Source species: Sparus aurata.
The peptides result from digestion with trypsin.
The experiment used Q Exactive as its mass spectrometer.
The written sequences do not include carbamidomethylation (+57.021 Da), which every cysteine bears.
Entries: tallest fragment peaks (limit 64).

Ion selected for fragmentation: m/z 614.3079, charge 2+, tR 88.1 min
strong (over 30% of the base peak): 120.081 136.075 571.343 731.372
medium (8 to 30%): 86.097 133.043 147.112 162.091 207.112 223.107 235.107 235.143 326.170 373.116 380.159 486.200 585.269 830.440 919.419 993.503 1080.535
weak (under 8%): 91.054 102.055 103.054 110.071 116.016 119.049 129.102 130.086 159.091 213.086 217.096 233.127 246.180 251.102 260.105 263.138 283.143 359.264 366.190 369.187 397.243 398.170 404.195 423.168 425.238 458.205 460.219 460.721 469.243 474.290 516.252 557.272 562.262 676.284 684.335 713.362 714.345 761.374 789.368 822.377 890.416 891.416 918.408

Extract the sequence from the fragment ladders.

Precursor (2+) at m/z 614.3079: neutral mass 1226.601 Da.

y-ion ladder, read starting at the C-terminus, from H2O plus a proton (19.018):
y1 147.112: +128.094 = K
y2 246.180: +99.068 = V
y3 359.264: +113.084 = L/I
y4 474.290: +115.026 = D
y5 571.343: +97.053 = P
y6 731.372: +160.029 = C(+57.02)
y7 830.440: +99.068 = V
y8 993.503: +163.063 = Y
y9 1080.535: +87.032 = S
Taking the last y ion from MH+ leaves 147.07 = F

b ions, from the N-terminus, starting at a proton (1.007):
b2 235.107: +234.100 = a gap consistent with A + Y, or F + S, or H + P
b3 398.170: +163.063 = Y

Assigned peptide FSYVCPDLVK, theoretical mass 1226.601 Da. These steps cannot tell L from I.

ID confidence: 0.99
Annotated peaks:
  86.097 Imm-L/I
  120.081 Imm-F
  129.102 y1-H2O
  130.086 y1-NH3
  133.043 Imm-C(cam)
  136.075 Imm-Y
  147.112 y1
  207.112 a2
  213.086 int PD
  217.096 b2-H2O
  223.107 int SY-CO
  235.107 b2
  235.143 int YV-CO
  246.180 y2
  251.102 int SY
  260.105 int VC
  263.138 int YV
  326.170 int PDL
  359.264 y3
  366.190 y6(2+)
  373.116 int CPD
  380.159 b3-H2O
  398.170 b3
  423.168 int YVC
  425.238 int PDLV
  474.290 y4
  486.200 int CPDL
  571.343 y5
  713.362 y6-H2O
  714.345 y6-NH3
  731.372 y6
  830.440 y7
  993.503 y8
  1080.535 y9